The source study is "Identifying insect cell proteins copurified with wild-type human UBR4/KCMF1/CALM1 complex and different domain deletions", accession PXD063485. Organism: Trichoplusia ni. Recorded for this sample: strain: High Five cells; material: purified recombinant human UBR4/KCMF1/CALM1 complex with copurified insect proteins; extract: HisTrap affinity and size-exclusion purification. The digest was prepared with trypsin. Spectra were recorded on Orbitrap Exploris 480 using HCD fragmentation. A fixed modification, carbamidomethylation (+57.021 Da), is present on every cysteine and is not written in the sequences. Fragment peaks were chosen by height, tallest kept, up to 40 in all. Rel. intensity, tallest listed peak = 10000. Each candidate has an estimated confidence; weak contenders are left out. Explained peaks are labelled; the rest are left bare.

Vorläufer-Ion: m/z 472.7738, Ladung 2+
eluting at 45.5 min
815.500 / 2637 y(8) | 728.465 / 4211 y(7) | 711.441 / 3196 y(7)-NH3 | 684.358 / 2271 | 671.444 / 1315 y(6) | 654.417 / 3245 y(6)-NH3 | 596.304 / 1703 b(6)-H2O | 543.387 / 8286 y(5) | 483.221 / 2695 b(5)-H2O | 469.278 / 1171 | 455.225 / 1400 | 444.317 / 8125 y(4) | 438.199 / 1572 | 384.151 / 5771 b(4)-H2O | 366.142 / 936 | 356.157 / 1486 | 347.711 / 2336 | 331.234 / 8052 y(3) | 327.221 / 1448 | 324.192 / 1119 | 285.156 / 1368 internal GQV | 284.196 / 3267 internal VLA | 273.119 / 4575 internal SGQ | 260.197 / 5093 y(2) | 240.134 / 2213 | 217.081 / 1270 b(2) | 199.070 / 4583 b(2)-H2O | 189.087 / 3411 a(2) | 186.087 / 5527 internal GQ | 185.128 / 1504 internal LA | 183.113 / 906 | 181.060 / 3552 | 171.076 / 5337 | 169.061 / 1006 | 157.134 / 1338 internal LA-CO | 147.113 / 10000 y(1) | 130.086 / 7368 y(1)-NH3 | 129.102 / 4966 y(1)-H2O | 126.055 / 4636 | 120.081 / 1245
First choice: ESGQVLAIK
P(correct): 0.99
Alternative assignments: -
PTMs: none; Precursor mass error: -0.8 ppm; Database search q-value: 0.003; Neutral mass: 943.533 Da